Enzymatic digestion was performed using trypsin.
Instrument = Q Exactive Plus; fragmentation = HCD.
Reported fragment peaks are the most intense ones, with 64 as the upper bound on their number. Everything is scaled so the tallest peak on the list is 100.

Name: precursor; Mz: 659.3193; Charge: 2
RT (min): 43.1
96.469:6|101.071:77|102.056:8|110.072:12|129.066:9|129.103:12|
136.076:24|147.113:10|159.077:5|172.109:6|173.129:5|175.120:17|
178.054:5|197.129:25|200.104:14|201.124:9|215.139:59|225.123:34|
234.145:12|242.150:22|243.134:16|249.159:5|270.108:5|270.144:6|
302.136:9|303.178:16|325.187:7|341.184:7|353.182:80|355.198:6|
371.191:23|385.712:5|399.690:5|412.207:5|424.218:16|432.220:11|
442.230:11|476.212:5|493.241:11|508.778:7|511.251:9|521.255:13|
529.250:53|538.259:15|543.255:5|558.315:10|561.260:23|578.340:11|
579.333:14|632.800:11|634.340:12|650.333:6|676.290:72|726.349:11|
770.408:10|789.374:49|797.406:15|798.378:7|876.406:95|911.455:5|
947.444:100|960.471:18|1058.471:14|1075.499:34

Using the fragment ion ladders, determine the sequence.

The precursor ion at m/z 659.3193 carries charge 2+, so its neutral mass is 1316.624 Da.

For the y series, read from the C-terminus and start from water plus a proton (19.018):
y1 175.120: +156.102 = R
y2 303.178: +128.058 = Q
y3 432.220: +129.042 = E
y4 561.260: +129.040 = E
y5 676.290: +115.030 = D
y6 789.374: +113.084 = L/I
y7 876.406: +87.032 = S
y8 947.444: +71.038 = A
y9 1075.499: +128.055 = Q
Interval from the last y ion to the full peptide (MH+): 242.13 = possibly E + L/I, or K + N

Stepping through the b ions from the N-terminus, beginning from a proton (1.007):
b2 243.134: +242.127 = possibly E + L/I, or K + N
b3 371.191: +128.057 = Q
b4 442.230: +71.039 = A

Sequence with mass gaps: [gap 242.127]QASLDEEQR. Mass does not tell L from I, so L stands for either.

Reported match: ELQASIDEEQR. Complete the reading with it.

- EL: calculated 242.127, observed 242.127
The peptide's calculated mass is 1316.621 Da.

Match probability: 0.99
Peak assignments: 101.071: Q immonium | 102.056: a1 | 159.077: int(AS) | 172.109: int(QA-CO) | 173.129: int(SI-CO) | 175.120: y1 | 200.104: int(QA) | 201.124: int(SI) | 215.139: a2 | 225.123: b2-H2O | 242.150: int(LQ) | 243.134: b2 | 303.178: y2 | 353.182: b3-H2O | 371.191: b3 | 424.218: b4-H2O | 432.220: y3 | 442.230: b4 | 511.251: b5-H2O | 529.250: y9-H2O++ | 538.259: y9++ | 543.255: y4-H2O | 561.260: y4 | 676.290: y5 | 789.374: y6 | 876.406: y7 | 947.444: y8 | 1058.471: y9-NH3 | 1075.499: y9